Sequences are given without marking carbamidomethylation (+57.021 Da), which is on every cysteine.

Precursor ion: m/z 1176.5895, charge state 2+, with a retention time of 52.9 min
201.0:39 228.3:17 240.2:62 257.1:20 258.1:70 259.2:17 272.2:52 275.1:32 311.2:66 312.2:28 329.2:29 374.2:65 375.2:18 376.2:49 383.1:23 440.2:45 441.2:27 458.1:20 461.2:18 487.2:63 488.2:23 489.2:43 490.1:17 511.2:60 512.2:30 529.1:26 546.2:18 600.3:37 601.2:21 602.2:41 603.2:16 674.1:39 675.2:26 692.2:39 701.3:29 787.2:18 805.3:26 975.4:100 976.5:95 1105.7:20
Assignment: EQAEAYLENVTEPYDIIVQK (very high, 99%)
Chemical formula: C105H162N24O37; Precursor mass error: +4.7 ppm; Explained intensity: 51%; Bond coverage: 11 of 19; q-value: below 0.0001; Organism: Bacillus subtilis; Observed mass: 2351.164 Da; Order not fixed by the main ion series: E1-Q2, E8-E12, P13-D15, Q19-K20
Labelled peaks:
y(2) +QK 275.1
y(3) +V 374.2
y(4) +I 487.2
y(5) +I 600.3
y(8) +PYD 975.4
b(2) +EQ 258.1
b(3) +A 329.2
b(4) +E 458.1
b(5) +A 529.1
b(6) +Y 692.2
b(7) +L 805.3
y(2)-H2O 257.1
b(3)-H2O 311.2
b(4)-H2O 440.2
b(5)-H2O 511.2
b(7)-H2O 787.2
y(3) iso1 375.2
y(4) iso1 488.2

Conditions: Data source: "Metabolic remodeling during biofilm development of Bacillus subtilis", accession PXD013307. Source organism: Bacillus subtilis subsp. subtilis NCIB 3610 = ATCC 6051 = DSM 10. Sample conditions: strain: NCIB 3610; material: pellicle biofilm cells; time: 32 h. Proteins were subjected to digestion with trypsin. MS2 fragmentation method: HCD. Fragments were measured at unit resolution, so match them within 0.5 m/z.